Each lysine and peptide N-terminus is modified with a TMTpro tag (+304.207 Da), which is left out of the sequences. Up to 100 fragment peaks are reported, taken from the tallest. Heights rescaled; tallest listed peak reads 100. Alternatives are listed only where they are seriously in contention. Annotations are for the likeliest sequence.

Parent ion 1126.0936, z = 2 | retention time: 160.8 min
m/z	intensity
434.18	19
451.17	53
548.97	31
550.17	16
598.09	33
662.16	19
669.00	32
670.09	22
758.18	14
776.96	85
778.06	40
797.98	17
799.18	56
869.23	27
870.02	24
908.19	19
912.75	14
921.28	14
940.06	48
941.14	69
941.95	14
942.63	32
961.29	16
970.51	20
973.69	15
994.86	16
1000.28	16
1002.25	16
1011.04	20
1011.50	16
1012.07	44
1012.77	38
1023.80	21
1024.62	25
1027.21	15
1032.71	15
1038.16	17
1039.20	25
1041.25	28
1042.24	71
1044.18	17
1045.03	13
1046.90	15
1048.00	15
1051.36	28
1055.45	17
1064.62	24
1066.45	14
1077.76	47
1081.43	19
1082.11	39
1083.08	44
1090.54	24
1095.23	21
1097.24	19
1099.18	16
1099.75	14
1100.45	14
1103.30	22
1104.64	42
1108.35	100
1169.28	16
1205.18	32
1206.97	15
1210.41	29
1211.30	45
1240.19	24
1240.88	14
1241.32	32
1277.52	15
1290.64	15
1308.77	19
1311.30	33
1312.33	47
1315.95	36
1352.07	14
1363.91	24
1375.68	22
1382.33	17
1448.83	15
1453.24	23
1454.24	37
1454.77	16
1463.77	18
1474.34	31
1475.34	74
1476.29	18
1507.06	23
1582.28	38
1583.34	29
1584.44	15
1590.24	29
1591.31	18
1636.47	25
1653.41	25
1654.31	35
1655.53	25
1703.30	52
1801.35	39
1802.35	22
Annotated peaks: b_4 at 776.96, y_1 at 451.17, b_5 or y_6 at 940.06, b_4 M+1 at 778.06, b_7 at 1082.11, b_12 at 1582.28, y_10 or b_9 at 1311.30, y_2 at 598.09, y_3 at 669.00, y_11 at 1474.34, b_2 at 548.97, b_8 at 1210.41, b_12 M+1 at 1583.34, y_7 at 1041.25, y_5 at 869.23, b_13 at 1653.41, b_13-NH3 at 1636.47, y_9 at 1240.19, b_11 at 1453.24, b_6 at 1011.04, b_3 at 662.16, y_4 at 797.98, b_10 at 1382.33, y_8 at 1169.28
Candidate: EDIDYAAQTAAEAFK [0.99]
PTMs: only the fixed ones
Precursor error: +2.7 ppm
Cleavages seen: 11 of 14
Observed mass: 2250.173 Da
Residues whose order the peaks leave open: E1-D2, Y5-A6, T9-A10

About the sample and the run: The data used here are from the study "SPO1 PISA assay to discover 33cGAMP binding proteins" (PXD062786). The sample was taken from Bacillus phage SPO1. Infected lysate plus ligand (200 µM) heated 48–58 °C; soluble fraction reduced, alkylated, precipitated, trypsin/LysC digested, TMTpro 16-plex labelled, pooled, high-pH fractionated (6); Orbitrap Eclipse with FAIMS, 180-min nanoLC, SPS-MS3 quantification. Sample details: material: phage-infected cell lysate; extract: soluble protein after heat treatment (PISA); multiplexed conditions: buffer control, 3′3′-cGAMP 200 µM, 3′3′-cGG 200 µM; heat gradient 48–58 °C. Digestion was done with trypsin. Instrument: Orbitrap Eclipse (fragmentation by CID). Fragments were measured at unit resolution, so match them within 0.5 m/z.